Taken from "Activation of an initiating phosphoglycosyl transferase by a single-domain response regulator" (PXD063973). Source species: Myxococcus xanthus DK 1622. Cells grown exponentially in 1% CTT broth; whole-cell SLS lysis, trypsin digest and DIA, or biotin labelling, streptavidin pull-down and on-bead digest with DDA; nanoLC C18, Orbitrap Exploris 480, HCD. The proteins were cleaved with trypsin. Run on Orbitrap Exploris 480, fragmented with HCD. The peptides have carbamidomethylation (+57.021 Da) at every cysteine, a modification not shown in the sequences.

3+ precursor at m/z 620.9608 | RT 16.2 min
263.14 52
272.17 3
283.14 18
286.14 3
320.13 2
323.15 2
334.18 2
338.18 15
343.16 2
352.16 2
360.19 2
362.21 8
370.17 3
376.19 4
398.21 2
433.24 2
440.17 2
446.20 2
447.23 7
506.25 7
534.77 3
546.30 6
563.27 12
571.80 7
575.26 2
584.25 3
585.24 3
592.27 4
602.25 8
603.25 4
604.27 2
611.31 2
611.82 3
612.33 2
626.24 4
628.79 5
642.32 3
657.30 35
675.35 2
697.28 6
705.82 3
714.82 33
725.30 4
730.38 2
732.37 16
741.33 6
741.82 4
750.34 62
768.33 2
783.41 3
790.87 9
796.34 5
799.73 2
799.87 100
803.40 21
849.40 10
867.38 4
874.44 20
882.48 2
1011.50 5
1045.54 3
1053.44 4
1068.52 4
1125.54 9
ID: YVVADGMGGHAAGEVASNR, very strong, 99%
Chemical formula: C77H121N25O27S
Calculated mass: 1859.8584 Da
Mass error: +1.1 ppm
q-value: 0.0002
Observed mass: 1859.861 Da
Cleavage: one end was not made by the enzyme
Order taken from the database: S17-R19
Peak assignments: b2 = 263.14 | internal VAD = 286.14 | internal GGHA = 323.15 | internal VADG = 343.16 | b3 = 362.21 | y3 = 376.19 | b4 = 433.24 | y4 = 447.23 | y10++ = 506.25 | y11++ = 534.77 | y5 = 546.30 | y12++ = 563.27 | y13++ = 628.79 | y14++ = 657.30 | y6 = 675.35 | y15-H2O++ = 705.82 | y15++ = 714.82 | y7 = 732.37 | y16-H2O++ = 741.33 | y16-NH3++ = 741.82 | y16++ = 750.34 | y17-H2O++ = 790.87 | y17++ = 799.87 | y8 = 803.40 | y18++ = 849.40 | y9 = 874.44 | y10 = 1011.50 | y11 = 1068.52 | y12 = 1125.54